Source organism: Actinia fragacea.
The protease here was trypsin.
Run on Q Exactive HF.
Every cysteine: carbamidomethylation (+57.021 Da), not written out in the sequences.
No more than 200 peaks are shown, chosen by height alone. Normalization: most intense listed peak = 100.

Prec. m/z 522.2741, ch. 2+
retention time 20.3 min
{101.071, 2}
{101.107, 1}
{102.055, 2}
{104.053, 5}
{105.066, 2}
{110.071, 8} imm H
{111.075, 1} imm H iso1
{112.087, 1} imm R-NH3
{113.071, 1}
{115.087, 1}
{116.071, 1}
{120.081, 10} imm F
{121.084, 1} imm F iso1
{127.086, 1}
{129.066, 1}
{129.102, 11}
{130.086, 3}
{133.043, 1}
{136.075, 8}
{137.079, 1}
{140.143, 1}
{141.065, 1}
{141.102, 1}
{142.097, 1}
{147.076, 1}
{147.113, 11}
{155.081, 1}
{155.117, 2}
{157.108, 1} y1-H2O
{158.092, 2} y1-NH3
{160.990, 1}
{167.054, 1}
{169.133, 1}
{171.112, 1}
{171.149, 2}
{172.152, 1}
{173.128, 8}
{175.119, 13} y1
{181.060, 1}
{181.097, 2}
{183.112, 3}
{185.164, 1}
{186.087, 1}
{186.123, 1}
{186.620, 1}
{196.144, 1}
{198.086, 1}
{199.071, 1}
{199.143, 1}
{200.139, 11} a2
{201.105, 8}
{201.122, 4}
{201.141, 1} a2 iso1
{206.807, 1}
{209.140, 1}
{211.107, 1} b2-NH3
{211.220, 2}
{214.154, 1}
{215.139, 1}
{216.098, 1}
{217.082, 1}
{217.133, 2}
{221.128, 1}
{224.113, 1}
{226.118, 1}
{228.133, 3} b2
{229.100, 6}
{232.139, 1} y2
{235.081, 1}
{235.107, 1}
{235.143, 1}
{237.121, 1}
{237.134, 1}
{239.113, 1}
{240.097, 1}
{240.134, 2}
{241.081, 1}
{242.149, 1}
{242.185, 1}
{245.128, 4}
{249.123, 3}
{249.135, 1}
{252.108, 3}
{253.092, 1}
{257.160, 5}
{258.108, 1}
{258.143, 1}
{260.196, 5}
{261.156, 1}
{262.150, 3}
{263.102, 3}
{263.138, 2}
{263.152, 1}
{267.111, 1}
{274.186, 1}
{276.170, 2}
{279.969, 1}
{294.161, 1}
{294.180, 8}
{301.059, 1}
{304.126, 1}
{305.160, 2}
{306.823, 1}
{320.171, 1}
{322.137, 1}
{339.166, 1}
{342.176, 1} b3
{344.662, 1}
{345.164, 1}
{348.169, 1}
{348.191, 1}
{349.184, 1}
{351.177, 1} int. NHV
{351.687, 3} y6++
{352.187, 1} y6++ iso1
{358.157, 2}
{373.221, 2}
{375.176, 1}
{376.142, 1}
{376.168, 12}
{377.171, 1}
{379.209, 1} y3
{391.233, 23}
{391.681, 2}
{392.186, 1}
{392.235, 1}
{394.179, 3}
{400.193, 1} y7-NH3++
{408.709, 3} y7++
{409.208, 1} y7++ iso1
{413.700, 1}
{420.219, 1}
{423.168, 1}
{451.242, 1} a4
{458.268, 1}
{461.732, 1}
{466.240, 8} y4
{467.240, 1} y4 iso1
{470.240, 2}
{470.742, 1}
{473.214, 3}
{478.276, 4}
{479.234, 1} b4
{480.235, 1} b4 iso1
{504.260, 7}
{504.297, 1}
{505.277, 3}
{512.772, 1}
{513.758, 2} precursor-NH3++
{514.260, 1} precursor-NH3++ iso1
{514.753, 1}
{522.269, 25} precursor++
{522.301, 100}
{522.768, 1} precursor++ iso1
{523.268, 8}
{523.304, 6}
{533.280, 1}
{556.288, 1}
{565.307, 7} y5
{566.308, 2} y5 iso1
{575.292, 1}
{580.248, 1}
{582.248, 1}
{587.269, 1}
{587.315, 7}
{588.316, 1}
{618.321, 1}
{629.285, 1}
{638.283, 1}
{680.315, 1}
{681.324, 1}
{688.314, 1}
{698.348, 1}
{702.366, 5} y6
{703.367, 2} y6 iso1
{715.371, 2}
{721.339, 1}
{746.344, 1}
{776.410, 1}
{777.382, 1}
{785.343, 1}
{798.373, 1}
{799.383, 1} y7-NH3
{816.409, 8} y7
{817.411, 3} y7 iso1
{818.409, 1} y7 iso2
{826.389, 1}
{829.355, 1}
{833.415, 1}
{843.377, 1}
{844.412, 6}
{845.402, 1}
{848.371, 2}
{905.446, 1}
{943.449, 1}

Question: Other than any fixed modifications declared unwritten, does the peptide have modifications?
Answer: No, nothing to report.

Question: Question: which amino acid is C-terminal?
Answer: Arginine (R)

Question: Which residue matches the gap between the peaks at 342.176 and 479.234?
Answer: A gap of 137.058 fits histidine (H), residue mass 137.059.

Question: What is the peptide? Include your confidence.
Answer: {"NINHVSFGR": "confident, 99%"}